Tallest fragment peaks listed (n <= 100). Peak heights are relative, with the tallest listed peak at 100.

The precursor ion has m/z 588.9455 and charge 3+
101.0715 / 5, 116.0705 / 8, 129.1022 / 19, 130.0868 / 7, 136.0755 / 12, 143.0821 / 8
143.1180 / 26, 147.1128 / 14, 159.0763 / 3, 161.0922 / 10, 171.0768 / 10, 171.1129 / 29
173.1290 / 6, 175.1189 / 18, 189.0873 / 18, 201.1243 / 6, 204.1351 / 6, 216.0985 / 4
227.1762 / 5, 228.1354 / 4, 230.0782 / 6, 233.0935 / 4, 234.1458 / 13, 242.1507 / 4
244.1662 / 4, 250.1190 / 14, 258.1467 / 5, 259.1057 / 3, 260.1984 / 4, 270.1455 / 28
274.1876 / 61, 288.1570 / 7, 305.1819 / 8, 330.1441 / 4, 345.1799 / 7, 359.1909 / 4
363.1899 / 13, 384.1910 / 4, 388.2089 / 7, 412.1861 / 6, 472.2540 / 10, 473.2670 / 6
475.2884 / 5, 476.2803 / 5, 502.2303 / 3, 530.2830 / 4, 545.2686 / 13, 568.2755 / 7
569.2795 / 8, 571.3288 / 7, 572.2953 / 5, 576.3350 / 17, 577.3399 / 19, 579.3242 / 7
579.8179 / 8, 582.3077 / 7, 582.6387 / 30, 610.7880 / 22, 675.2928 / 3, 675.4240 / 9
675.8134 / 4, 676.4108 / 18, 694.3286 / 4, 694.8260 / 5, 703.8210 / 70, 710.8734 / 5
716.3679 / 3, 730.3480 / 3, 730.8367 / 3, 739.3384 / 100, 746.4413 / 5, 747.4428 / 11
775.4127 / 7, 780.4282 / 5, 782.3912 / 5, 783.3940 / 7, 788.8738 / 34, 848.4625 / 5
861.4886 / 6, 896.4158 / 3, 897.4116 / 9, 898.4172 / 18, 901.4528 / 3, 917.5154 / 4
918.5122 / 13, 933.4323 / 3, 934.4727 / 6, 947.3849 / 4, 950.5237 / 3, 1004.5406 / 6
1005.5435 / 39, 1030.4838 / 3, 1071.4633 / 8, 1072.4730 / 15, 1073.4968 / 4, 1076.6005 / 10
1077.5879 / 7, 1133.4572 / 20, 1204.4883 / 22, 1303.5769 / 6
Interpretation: STVAGEMGAADTERDVR
How sure: 99%
Also possible: none close
Modified residues: none | Elemental formula: C69H117N23O29S | Calculated mass: 1763.8108 Da | Matched intensity: 37% | Cleavages seen: 8 of 16 | From protein: catalase (Celly_3031, F0RDA6) | Position in protein: 93-109 | Species: Cellulophaga lytica | Residues whose order the peaks leave open: S1-T2, G5-E6, G8-D11, T12-D15
Assignments: 161.09 = a(2) | 171.08 = b(2)-18 | 175.12 = y(1) | 189.09 = b(2) | 228.14 = VAG internal | 270.15 = b(3)-18 | 274.19 = y(2) | 288.16 = b(3) | 359.19 = b(4) | 388.21 = y(6)^2 | 502.23 = DTER internal | 545.27 = y(10)^2 | 610.79 = y(11)^2 | 703.82 = y(13)^2 | 739.34 = y(14)^2 | 775.41 = y(6) | 788.87 = y(15)^2

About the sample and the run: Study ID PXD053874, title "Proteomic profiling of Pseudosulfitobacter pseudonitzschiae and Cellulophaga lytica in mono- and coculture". Species in the dataset: Cellulophaga lytica and Pseudosulfitobacter pseudonitzschiae. Cells harvested from RMAR agar plates, lysed in SDS/DTT buffer by sonication, digested using protein aggregation capture on microparticles; nano-LC (nLC1000) Orbitrap Exploris 480 data-dependent MS/MS, label-free quantification with MaxQuant. Experimental condition: material: cells from agar colonies; medium: RMAR agar (1.2% agar). Proteins were subjected to digestion with trypsin. Fragmentation was carried out by HCD, with Orbitrap Exploris 480 as the instrument.